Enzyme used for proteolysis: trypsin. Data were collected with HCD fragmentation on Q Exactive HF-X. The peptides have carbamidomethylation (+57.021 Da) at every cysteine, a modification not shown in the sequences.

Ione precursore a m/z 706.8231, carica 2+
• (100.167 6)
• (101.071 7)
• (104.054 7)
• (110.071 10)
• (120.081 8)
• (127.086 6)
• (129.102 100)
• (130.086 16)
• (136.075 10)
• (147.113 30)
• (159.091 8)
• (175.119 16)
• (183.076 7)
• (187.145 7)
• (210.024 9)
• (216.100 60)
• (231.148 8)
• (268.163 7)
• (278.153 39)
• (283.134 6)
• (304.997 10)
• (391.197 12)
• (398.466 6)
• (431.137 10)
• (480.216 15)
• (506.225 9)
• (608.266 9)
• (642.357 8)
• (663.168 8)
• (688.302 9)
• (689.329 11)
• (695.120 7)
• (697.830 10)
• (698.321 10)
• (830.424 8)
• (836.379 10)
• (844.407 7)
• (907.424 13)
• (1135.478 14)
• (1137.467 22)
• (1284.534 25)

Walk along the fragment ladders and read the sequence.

Precursor at m/z 706.8231 and 2+, hence neutral mass 1411.632 Da.

y ladder (C-terminus first), start = water + proton (19.018):
y1 147.113: +128.095 = K
y2 278.153: +131.040 = M
y4 480.216: +202.063 = tentatively A + M, or D + S, order unknown
y5 608.266: +128.050 = Q
y7 836.379: +228.113 = tentatively D + L/I, or E + V, or M + P, order unknown
y8 907.424: +71.045 = A
y10 1137.467: +230.043 = possibly D + D
y11 1284.534: +147.067 = F
MH+ exceeds the last y ion by 128.10, corresponding to K

For the b series, read from the N-terminus and start from a proton (1.007):
b(n) 391.197: +390.190 = an open gap
b(n) 506.225: +115.028 = D
b(n) 1135.478: +629.253 = an open gap
Last b -> MH+ - H2O (whole peptide): 259.15 = tentatively K + M, order unknown

Given the precursor mass, the b ion at 391.197 and the y ion at 1137.467 break bonds that are 115.02 apart: D

Together the steps give KFDDA<gap 228.113>Q<gap 202.063>MK, with each open stretch written as its mass.

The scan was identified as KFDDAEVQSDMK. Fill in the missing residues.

228.113 = EV (calculated 228.111)
202.063 = SD (calculated 202.059)
Calculated mass 1411.629 Da; observed 1411.632 Da.

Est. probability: 99%
Peak labels: 147.113 (y1+); 278.153 (y2+); 480.216 (y4+); 608.266 (y5+); 836.379 (y7+); 907.424 (y8+); 1137.467 (y10+); 1284.534 (y11+); 391.197 (b3+); 506.225 (b4+); 1135.478 (b10+); 129.102 (y1-H2O+); 130.086 (y1-NH3+); 689.329 (y6-H2O+); 688.302 (b6-H2O+); 698.321 (prec-NH3++); 216.100 (QS internal); 431.137 (DDAE internal); 101.071 (Q immonium); 104.054 (M immonium); 120.081 (F immonium)